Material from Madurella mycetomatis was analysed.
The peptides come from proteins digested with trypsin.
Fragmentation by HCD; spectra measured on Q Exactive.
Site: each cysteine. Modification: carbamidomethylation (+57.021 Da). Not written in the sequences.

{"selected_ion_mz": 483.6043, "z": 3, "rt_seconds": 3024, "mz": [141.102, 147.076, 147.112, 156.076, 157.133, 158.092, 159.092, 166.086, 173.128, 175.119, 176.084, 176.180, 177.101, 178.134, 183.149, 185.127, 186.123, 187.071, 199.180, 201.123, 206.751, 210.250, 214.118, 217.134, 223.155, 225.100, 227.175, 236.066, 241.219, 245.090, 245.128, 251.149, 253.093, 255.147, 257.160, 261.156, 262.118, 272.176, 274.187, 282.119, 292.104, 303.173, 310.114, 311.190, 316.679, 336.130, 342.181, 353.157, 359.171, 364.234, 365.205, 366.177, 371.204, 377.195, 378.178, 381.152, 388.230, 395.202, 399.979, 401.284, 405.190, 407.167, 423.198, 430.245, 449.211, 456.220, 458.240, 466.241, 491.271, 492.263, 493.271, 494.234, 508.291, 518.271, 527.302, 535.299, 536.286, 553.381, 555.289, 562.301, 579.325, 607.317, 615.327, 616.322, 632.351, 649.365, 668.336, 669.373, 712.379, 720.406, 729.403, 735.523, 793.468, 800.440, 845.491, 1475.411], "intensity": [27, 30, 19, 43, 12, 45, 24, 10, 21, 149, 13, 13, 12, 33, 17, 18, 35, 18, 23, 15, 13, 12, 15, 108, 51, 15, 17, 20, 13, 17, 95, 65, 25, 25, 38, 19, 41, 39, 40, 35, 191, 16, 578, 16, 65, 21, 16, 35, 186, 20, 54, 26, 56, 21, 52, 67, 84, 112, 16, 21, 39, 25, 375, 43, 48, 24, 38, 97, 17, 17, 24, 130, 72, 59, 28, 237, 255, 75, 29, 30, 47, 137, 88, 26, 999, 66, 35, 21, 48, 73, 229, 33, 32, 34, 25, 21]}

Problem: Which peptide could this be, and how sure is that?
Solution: GDHIIIAPPFNVR
Certainty: almost certain, 99%

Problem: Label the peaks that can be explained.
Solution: [(157.13, "internal IA-CO"), (158.09, "y1-NH3"), (175.12, "y1"), (185.13, "internal IA"), (186.12, "internal NV-CO"), (199.18, "internal II-CO"), (214.12, "internal NV"), (217.13, "internal PF-CO"), (223.16, "internal HI-CO"), (227.18, "internal II"), (245.13, "internal PF"), (251.15, "internal HI"), (253.09, "internal DH"), (257.16, "y2-NH3"), (262.12, "internal FN"), (274.19, "y2"), (282.12, "a3"), (292.10, "b3-H2O"), (310.11, "b3"), (316.68, "y5 2+"), (342.18, "internal PPF"), (359.17, "internal PFN"), (364.23, "internal HII"), (365.21, "y6 2+"), (366.18, "internal DHI"), (371.20, "y3-NH3"), (388.23, "y3"), (395.20, "a4"), (405.19, "b4-H2O"), (423.20, "b4"), (456.22, "internal PPFN"), (458.24, "internal PFNV"), (508.29, "a5"), (518.27, "b5-H2O"), (535.30, "y4"), (536.29, "b5"), (555.29, "internal PPFNV"), (615.33, "y5-NH3"), (632.35, "y5"), (649.37, "b6"), (712.38, "y6-NH3"), (720.41, "b7"), (729.40, "y6"), (800.44, "y7")]

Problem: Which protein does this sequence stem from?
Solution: Aminotransferase YodT (MMYC01_200099, A0A150ASM3), residues 435 to 447.

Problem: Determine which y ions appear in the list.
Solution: y1, y2, y3, y4, y5, y6 and y7.